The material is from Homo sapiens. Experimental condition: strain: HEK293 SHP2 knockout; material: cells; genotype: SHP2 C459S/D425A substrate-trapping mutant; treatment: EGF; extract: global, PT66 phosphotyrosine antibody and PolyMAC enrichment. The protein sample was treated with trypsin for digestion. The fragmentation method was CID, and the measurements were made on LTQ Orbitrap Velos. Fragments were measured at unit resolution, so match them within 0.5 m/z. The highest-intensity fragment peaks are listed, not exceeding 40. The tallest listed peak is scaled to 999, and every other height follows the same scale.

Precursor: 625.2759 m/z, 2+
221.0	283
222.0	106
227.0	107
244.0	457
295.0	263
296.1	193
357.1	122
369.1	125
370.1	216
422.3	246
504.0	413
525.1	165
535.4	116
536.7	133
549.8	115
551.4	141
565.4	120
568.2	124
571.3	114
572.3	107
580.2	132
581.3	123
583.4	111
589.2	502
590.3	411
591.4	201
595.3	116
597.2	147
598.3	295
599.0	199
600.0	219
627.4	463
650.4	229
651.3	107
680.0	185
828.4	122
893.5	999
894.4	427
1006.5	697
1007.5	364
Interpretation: DQIY(ph)DIFQK
P(correct): 0.99
Molecular formula: C54H81N12O20P
Precursor error: -4.4 ppm
Explained intensity: 48%
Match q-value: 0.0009
Source protein: Eukaryotic initiation factor 4A-I (EIF4A1, P60842)
Measured neutral mass: 1248.537 Da
Identified fragments:
  422.3 y3
  535.4 y4
  650.4 y5
  893.5 y6
  1006.5 y7
  504.0 y7++
  244.0 b2
  357.1 b3
  600.0 b4
  828.4 b6
  227.0 b2-NH3
  651.3 y5 isotope
  894.4 y6 isotope
  1007.5 y7 isotope